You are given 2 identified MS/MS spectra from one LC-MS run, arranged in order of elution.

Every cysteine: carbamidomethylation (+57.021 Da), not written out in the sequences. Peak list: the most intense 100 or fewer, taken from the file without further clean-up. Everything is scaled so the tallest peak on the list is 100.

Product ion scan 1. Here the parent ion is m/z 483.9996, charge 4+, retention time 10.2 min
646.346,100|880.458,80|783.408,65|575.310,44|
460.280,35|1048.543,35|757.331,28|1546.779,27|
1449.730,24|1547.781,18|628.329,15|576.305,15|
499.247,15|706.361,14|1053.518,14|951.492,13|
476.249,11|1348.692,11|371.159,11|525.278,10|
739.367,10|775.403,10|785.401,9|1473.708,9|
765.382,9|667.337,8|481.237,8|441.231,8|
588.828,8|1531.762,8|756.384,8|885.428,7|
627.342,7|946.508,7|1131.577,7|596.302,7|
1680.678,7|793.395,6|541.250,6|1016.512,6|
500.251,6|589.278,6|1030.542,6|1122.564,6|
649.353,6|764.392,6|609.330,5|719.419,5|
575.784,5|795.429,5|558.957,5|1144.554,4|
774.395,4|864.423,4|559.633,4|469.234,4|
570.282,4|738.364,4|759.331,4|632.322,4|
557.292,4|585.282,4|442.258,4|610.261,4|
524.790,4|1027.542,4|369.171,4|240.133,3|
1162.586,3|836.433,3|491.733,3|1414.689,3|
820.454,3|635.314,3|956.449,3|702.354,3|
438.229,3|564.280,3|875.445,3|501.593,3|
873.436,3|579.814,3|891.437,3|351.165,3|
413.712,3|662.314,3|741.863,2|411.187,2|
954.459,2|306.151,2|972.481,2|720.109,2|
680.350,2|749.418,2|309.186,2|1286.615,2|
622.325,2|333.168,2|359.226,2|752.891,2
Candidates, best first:
1. (ac)-SEKPTGDKPAPHADTALR | 99%
Chemical formula: C82H133N25O29
Explained intensity: 65%
Observed mass: 1931.969 Da
Annotated peaks: 306.151 -> internal APH, 369.171 -> b3-H2O, 460.280 -> y4, 476.249 -> y9++, 491.733 -> b9++, 499.247 -> internal PTGDK, 500.251 -> internal PTGDK isotope, 557.292 -> y5-H2O, 558.957 -> y16+++, 575.310 -> y5, 575.784 -> b11++, 579.814 -> y11-H2O++, 585.282 -> b5, 588.828 -> y11++, 596.302 -> internal PTGDKP, 628.329 -> y6-H2O, 635.314 -> b12-H2O++, 646.346 -> y6, 757.331 -> b7, 765.382 -> y15-NH3++, 783.408 -> y7, 880.458 -> y8, 885.428 -> b8, 951.492 -> y9, 1030.542 -> y10-H2O, 1048.543 -> y10, 1053.518 -> b10, 1348.692 -> y13, 1449.730 -> y14, 1473.708 -> b14, 1546.779 -> y15, 1547.781 -> y15 isotope

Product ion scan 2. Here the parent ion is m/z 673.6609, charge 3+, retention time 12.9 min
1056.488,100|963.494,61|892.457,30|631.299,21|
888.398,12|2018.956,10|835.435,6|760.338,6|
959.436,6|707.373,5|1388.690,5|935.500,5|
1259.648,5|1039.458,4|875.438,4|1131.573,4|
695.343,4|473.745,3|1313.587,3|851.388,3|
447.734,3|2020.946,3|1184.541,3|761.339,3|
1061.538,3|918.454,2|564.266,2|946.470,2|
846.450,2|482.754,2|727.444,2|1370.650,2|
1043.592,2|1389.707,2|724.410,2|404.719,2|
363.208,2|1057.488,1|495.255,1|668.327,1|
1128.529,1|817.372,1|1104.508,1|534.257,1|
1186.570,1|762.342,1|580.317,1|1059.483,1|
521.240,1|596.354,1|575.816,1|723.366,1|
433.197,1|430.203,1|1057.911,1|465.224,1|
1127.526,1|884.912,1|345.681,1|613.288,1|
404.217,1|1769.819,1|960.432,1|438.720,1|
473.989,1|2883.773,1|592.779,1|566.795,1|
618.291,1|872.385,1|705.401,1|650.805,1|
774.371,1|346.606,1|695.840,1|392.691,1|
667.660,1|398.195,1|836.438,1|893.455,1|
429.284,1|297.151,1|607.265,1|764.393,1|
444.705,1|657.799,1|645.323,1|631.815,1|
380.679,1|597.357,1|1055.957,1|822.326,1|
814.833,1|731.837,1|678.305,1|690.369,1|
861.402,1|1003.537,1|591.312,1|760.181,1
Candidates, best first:
1. LHLTGGQQGAPAQEPTEER | 99%
Chemical formula: C84H135N27O31
Explained intensity: 77%
Observed mass: 2017.961 Da
Annotated peaks: 297.151 -> internal PAQ, 345.681 -> b7-NH3++, 380.679 -> y6++, 433.197 -> y3, 444.705 -> y7++, 564.266 -> y10++, 592.779 -> y11++, 613.288 -> y5-H2O, 631.299 -> y5, 667.660 -> precursor-H2O+++, 707.373 -> b7, 760.338 -> y6, 761.339 -> y6 isotope, 762.342 -> y6 2nd isotope, 835.435 -> b8, 836.438 -> b8 isotope, 875.438 -> b9-NH3, 884.912 -> y17++, 888.398 -> y7, 892.457 -> b9, 893.455 -> b9 isotope, 935.500 -> a10, 946.470 -> b10-NH3, 959.436 -> y8, 960.432 -> y8 isotope, 963.494 -> b10, 1039.458 -> y9-NH3, 1056.488 -> y9, 1057.488 -> y9 isotope, 1127.526 -> y10, 1131.573 -> b12, 1184.541 -> y11, 1259.648 -> b13, 1388.690 -> b14

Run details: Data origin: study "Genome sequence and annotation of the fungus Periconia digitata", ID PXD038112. Sample organism: Periconia digitata. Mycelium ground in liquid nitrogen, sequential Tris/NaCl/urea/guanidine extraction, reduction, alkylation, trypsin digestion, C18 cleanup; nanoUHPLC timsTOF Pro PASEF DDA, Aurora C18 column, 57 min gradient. Sample details: strain: Y3 (CNCM I-4278); material: mycelium. Enzymatic digestion was performed using trypsin. Data were collected on timsTOF Pro.